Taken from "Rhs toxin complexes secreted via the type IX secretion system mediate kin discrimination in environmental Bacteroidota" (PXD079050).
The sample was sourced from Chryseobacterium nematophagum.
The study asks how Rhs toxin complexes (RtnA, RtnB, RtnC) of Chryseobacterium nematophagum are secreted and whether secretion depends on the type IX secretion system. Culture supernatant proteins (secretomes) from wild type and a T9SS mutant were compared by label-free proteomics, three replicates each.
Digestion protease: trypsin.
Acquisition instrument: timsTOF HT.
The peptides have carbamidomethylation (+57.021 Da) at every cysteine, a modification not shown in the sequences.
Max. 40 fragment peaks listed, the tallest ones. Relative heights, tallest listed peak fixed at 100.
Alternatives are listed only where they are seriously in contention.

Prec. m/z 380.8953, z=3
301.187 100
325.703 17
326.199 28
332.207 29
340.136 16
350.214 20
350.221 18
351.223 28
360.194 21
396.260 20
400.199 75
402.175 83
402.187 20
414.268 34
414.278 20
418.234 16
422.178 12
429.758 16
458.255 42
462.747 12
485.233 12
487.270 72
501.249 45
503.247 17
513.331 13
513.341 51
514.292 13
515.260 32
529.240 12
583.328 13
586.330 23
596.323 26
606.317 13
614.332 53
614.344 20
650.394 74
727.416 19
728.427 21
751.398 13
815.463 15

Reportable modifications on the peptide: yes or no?
No, there is none to report.

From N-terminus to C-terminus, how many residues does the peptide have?
Peptide length = 10 residues.

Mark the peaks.
301.187 y3 +PGK; 414.268 y4 +L; 513.341 y5 +V; 650.394 y6 +H; 325.703 y6++; 514.292 y9++ +LTY; 727.416 b6; 396.260 y4-H2O; 350.221 internal HVL; 400.199 internal YHV; 402.175 internal TYH; 501.249 internal TYHV; 515.260 internal LTYH

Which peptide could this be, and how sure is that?
ILTYHVLPGK
Match probability: 99%

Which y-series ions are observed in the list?
y3, y4, y5, y6 and y9.

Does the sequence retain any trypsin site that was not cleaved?
Count: 0.